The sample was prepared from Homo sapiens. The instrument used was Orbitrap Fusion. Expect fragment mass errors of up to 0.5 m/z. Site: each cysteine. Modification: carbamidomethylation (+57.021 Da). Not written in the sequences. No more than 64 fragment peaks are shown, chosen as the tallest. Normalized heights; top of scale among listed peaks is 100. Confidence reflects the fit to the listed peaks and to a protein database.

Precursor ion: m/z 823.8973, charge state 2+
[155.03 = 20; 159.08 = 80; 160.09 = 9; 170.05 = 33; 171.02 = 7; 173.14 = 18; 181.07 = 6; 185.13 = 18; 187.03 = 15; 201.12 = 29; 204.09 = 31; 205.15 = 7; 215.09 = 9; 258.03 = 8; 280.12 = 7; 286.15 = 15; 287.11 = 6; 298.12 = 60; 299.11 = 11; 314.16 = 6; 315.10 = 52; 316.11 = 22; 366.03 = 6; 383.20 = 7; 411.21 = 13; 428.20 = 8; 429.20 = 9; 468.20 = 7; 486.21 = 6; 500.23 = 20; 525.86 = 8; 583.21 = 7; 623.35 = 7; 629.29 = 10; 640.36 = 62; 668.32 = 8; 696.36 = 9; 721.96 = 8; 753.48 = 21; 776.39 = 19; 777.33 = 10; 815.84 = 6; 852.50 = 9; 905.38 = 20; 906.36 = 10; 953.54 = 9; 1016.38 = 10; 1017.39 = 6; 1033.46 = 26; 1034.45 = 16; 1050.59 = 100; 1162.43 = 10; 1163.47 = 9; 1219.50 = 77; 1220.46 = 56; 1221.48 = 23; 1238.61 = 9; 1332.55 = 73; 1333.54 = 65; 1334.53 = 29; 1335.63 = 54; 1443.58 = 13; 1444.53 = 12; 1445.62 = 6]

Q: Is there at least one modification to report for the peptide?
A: Yes, report a heavy SILAC label on R13.

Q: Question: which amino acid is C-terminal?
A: R (arginine).

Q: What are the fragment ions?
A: y1 = 185.13; y2 = 316.11; y3 = 429.20; y4 = 500.23; y5 = 629.29; y6 = 776.39; y7 = 905.38; y8 = 1033.46; y9 = 1162.43; y10 = 1219.50; y11 = 1332.55; b2 = 315.10; b3 = 428.20; y8-NH3 = 1016.38; y12-NH3 = 1443.58; y12-H2O²⁺ = 721.96; b4-NH3 = 468.20; y2-H2O or b2-NH3 = 298.12; y3-H2O or b3-NH3 = 411.21; p-NH3²⁺ = 815.84; y6 13C = 777.33; y7 13C = 906.36; y8-NH3 13C = 1017.39; y8 13C = 1034.45; y9 13C = 1163.47; y10 13C = 1220.46; y11 13C = 1333.54; y12-NH3 13C = 1444.53

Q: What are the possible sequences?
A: WQIGEQEFEALMR(+10), near certain, 99%

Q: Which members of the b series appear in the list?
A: b2 and b3.